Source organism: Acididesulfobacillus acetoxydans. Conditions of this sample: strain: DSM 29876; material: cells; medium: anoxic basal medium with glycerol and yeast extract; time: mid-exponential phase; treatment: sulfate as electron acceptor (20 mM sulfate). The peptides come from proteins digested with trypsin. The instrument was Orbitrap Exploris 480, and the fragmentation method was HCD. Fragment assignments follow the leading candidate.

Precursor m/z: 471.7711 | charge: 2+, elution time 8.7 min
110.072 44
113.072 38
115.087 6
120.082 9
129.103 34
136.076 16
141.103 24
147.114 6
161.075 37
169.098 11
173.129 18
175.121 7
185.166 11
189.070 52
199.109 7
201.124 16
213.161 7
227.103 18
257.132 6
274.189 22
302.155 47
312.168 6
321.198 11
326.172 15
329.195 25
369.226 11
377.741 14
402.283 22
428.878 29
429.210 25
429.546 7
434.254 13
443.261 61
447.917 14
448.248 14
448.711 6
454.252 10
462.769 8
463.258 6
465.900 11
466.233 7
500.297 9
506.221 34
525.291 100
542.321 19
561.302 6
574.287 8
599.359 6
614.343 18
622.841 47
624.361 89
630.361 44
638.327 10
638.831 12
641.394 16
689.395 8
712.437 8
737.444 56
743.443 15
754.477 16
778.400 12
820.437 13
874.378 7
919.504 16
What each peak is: y3 = 329.195 | y5 = 542.321 | y6 = 641.394 | y6++ = 321.198 | y7 = 754.477 | y7++ = 377.741 | y8++ = 443.261 | b2 = 189.070 | b3 = 302.155 | b6 = 614.343 | b8++ = 434.254 | y3-NH3 = 312.168 | y5-NH3 = 525.291 | y6-NH3 = 624.361 | y7-NH3 = 737.444 | y7-NH3++ = 369.226 | a2 = 161.075 | p-H2O++ = 462.769 | p-NH3++ = 463.258 | internal LV-CO = 185.166 | internal LV = 213.161
What it could be:
  GMLVGRPRG	99%
Monoisotopic mass: 941.5229 Da
Share of listed intensity explained: 47%
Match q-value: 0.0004
Protein match: Glutamate mutase epsilon subunit (glmE, A0A8S0VVH7)
Position in protein: 476-484
Organism: Acididesulfobacillus acetoxydans
Another precursor seems to contribute: APPEVVMKEREK (3+, m/z 471.59): y1 = 147.114 | b2 = 169.098 | y4 = 561.302 | y5 = 689.395 | y6 = 820.437 | y7 = 919.504